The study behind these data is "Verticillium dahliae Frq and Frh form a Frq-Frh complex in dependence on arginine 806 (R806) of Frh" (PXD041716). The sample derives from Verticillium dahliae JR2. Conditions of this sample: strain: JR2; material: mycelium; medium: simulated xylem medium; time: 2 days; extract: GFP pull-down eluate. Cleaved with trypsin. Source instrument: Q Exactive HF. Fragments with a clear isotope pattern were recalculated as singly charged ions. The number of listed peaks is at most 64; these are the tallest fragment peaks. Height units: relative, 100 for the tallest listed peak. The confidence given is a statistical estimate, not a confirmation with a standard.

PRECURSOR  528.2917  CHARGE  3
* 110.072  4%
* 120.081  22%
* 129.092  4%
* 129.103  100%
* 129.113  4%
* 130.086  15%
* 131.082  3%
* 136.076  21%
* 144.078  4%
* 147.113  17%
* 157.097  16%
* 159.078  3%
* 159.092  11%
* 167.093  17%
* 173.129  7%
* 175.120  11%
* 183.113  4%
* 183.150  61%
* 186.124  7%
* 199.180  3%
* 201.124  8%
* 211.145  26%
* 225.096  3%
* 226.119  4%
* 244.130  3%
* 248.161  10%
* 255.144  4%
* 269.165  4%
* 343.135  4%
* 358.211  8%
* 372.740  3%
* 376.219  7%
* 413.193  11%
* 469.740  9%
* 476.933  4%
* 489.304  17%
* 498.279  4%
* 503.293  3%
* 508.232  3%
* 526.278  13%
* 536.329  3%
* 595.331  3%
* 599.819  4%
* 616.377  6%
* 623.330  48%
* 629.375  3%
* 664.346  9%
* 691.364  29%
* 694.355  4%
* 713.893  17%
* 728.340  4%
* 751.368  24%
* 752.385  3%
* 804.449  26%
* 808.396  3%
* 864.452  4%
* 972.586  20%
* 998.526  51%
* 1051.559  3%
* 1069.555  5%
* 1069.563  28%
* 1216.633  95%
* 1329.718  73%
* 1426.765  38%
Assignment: GVPLFAH[Carbamidomethyl]ISDLAGTK (90%)
Modifications: carbamidomethylation on H7
Mass error: +1.1 ppm
Share of listed intensity explained: 78%
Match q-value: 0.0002
Protein: Enolase (BJF96_g7533, A0A2J8FR21)
Taxon: Verticillium dahliae
Measured neutral mass: 1581.853 Da
Annotated peaks: 147.113 = y1, 248.161 = y2, 376.219 = y4, 489.304 = y5, 691.364 = y7, 804.449 = y8, 998.526 = y9, 1069.563 = y10, 1216.633 = y11, 1329.718 = y12, 1426.765 = y13, 713.893 = y13^2, 157.097 = b2, 130.086 = y1-17, 358.211 = y4-18, 1051.559 = y10-18, 526.278 = y10-18^2, 599.819 = y11-18^2, 129.103 = a2, 131.082 = int GT-28, 159.078 = int GT, 173.129 = int IS-28, 183.113 = int IS-18, 183.150 = int PL-28, 201.124 = int IS, 211.145 = int PL, 413.193 = int FAH[Carbamidomethyl], 623.330 = int PLFAH[Carbamidomethyl], 110.072 = H immonium, 120.081 = F immonium